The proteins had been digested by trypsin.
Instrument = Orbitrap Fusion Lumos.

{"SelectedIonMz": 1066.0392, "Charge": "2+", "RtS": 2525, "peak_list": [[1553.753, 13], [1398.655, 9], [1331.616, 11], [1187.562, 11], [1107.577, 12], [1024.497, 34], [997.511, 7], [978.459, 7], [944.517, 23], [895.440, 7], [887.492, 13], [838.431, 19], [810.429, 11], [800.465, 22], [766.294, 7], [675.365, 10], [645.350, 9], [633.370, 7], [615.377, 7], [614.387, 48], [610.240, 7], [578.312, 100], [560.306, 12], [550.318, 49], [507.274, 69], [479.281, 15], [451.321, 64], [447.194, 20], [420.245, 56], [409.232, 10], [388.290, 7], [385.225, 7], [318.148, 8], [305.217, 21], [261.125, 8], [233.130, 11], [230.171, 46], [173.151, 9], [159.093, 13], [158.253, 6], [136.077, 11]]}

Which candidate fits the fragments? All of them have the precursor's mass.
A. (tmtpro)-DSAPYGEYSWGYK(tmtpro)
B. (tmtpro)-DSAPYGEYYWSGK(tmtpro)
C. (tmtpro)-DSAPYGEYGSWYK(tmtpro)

(C)
b and y ions matched in the spectrum: 13 for A, 12 for B and 16 for C.

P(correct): 99%
Explained peaks: 578.312: b3; 507.274: b2; 451.321: y1; 420.245: b1; 550.318: a3; 614.387: y2; 1024.497: b7; 944.517: y5; 800.465: y3; 305.217: whole tag; 838.431: b5; 479.281: a2; 887.492: y4; 1553.753: y10; 159.093: immonium W; 1107.577: y6; 560.306: b3-H2O; 136.077: immonium Y; 233.130: internal PY-CO; 1331.616: b10; 1187.562: b8; 810.429: a5; 675.365: b4; 261.125: internal PY; 318.148: internal PYG; 895.440: b6